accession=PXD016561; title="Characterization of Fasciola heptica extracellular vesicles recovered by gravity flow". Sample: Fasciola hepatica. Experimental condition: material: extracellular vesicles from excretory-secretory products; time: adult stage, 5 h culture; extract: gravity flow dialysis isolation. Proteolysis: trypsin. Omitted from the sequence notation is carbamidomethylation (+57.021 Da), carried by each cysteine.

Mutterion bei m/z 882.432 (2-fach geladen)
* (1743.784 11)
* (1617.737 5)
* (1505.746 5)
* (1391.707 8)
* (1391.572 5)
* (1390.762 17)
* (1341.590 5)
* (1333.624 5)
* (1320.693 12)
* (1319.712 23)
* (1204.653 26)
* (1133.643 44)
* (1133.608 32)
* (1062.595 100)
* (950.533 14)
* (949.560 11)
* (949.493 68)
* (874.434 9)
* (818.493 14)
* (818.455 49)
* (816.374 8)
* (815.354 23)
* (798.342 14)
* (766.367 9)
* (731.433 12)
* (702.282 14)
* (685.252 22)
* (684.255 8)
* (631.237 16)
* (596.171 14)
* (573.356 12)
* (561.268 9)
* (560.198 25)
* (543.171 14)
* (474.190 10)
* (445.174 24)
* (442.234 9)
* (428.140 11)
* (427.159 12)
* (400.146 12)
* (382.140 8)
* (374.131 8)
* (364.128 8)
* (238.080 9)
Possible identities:
* DGSNADAALMSSAAELLK 99%
PTMs: none; Matched intensity: 68%; Backbone bonds with an ion: 11 of 17
Labelled peaks:
| m/z | ion |
|---|---|
| 573.356 | y5 |
| 731.433 | y7 |
| 818.455 | y8 |
| 949.493 | y9 |
| 1062.595 | y10 |
| 1133.608 | y11 |
| 1204.653 | y12 |
| 1319.712 | y13 |
| 374.131 | b4 |
| 445.174 | b5 |
| 560.198 | b6 |
| 631.237 | b7 |
| 702.282 | b8 |
| 815.354 | b9 |
| 1391.572 | b15 |
| 1617.737 | b17 |
| 427.159 | b5-H2O |
| 428.140 | b5-NH3 |
| 543.171 | b6-NH3 |
| 684.255 | b8-H2O |
| 685.252 | b8-NH3 |
| 798.342 | b9-NH3 |